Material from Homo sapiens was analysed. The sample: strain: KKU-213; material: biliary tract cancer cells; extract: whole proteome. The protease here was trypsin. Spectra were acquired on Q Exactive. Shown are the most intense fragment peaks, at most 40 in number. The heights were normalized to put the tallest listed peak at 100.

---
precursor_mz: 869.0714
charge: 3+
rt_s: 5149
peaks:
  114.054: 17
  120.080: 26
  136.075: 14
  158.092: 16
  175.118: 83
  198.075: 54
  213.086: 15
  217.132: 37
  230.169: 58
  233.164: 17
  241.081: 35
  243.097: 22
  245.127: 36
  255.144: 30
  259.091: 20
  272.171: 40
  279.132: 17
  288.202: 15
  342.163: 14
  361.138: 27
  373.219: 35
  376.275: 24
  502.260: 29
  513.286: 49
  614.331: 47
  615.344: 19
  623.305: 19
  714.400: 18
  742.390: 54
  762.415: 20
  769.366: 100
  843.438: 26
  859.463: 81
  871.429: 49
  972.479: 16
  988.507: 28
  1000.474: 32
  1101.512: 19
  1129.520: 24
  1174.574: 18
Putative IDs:
* [+229.1629]-PGETQEEETNSGEEPFIETPR [99%]
Calculated monoisotopic mass: 2604.2030 Da
Precursor mass error: -4.1 ppm
Backbone bonds with an ion: 15 of 20
Protein match: Beclin-1 (BECN1, Q14457)
Residues: 54-74
Species: Homo sapiens
Explained peaks: 175.118 is y1; 859.463 is y7; 230.169 is whole tag; 742.390 is b5; 513.286 is b3; 871.429 is b6; 614.331 is b4; 272.171 is y2; 217.132 is internal PF-28; 245.127 is internal PF; 373.219 is y3; 241.081 is internal EE-18; 1000.474 is b7; 255.144 is y2-17; 502.260 is y4; 988.507 is y8; 120.080 is imm F; 843.438 is a6; 1129.520 is b8; 762.415 is y6; 259.091 is internal EE; 615.344 is y5; 1174.574 is y10; 714.400 is a5; 972.479 is a7; 158.092 is y1-17